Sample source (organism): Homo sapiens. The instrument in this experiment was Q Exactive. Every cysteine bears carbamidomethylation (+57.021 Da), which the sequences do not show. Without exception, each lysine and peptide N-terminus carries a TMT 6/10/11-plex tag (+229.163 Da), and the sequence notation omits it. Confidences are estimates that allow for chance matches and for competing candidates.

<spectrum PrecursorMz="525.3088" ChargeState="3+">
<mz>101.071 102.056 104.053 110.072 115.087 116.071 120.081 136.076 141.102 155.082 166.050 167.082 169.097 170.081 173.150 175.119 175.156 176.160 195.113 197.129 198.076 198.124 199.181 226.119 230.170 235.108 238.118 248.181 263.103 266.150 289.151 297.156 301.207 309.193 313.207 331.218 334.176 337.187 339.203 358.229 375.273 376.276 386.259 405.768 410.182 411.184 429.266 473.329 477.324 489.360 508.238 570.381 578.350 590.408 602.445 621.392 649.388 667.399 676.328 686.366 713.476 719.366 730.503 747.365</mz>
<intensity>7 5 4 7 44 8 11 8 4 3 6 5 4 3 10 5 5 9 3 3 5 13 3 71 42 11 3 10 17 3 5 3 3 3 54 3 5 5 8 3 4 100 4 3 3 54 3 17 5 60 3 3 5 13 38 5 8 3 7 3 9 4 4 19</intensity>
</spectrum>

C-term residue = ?
Lysine, i.e. K.

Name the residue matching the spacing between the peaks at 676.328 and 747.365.
The observed gap, 71.037, agrees with the residue mass of alanine (A), 71.037.

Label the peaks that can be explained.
{"y1": 376.276, "y2": 489.360, "y3": 602.445, "y4": 730.503, "b1": 411.184, "b2": 508.238, "b4": 676.328, "b5": 747.365, "y4-NH3": 713.476, "y5-NH3²⁺": 405.768, "b4-H3PO4": 578.350, "b5-H3PO4": 649.388, "a5": 719.366, "internal PPA": 266.150, "internal APQ": 297.156, "internal PPAA": 337.187, "internal PQL": 339.203, "immonium Q": 101.071, "whole tag": 230.170}

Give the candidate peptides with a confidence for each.
#1 T(ph)PPAAPQLIK: 99%